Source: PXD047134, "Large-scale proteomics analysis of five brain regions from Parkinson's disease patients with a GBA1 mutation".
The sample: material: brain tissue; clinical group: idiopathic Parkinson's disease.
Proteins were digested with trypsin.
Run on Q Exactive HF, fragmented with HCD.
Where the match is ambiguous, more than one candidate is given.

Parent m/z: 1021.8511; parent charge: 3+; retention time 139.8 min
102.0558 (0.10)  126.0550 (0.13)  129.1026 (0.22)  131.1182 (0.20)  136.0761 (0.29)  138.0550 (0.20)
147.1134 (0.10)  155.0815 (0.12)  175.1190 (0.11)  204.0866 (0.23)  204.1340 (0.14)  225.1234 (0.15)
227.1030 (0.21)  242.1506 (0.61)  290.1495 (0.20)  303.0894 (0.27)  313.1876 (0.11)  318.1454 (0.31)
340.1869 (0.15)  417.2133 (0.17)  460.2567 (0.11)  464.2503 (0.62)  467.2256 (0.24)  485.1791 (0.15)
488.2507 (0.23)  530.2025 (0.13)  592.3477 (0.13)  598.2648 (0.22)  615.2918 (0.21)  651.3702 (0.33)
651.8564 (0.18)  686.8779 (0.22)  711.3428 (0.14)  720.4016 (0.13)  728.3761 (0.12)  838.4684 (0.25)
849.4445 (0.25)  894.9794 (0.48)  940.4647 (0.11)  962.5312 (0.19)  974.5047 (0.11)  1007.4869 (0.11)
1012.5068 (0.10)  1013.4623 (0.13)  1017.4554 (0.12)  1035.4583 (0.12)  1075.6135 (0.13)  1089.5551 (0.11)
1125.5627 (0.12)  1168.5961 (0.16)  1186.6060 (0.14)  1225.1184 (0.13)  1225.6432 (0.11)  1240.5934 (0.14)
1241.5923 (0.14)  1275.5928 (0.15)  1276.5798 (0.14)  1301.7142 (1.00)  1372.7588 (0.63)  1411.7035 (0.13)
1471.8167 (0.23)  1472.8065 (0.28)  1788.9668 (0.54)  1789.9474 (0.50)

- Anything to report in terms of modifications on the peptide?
  Yes, this peptide has carbamidomethylation on C11.

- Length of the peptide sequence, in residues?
  It contains 29 residues.

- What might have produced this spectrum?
  IQAGNMLGTAC[Carbamidomethyl]GTPGYVAPELLEQKPYGK
Confidence: almost certain

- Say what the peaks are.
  {"y1 +K": 147.11, "y2 +G": 204.13, "y4 +PY": 464.25, "y5 +K": 592.35, "y6 +Q": 720.40, "y7 +E": 849.44, "y8 +L": 962.53, "y9 +L": 1075.61, "y11 +PE": 1301.71, "y11(2+)": 651.37, "y12 +A": 1372.76, "y12(2+)": 686.88, "y13 +V": 1471.82, "y16 +PGY": 1788.97, "y16(2+)": 894.98, "y20(2+)": 1089.56, "y22(2+) +GT": 1168.60, "y23(2+) +L": 1225.12, "y27(2+)": 1411.70, "b2 +IQ": 242.15, "b3 +A": 313.19, "b6 +GNM": 615.29, "b7 +L": 728.38, "b13": 1275.59, "y1-H2O": 129.10, "b2-NH3": 225.12, "b5-NH3": 467.23, "b6-NH3": 598.26, "b7-NH3": 711.34, "b10-NH3": 940.46, "int(PG)": 155.08, "int(PE)": 227.10, "int(PGY)": 318.15, "int(PEL)": 340.19, "int(PGYV)": 417.21, "int(PGYVA)": 488.25, "immonium E": 102.06, "immonium Y": 136.08}

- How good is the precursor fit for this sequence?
  Calculation gives m/z 1021.8475, hence an error of +3.6 ppm.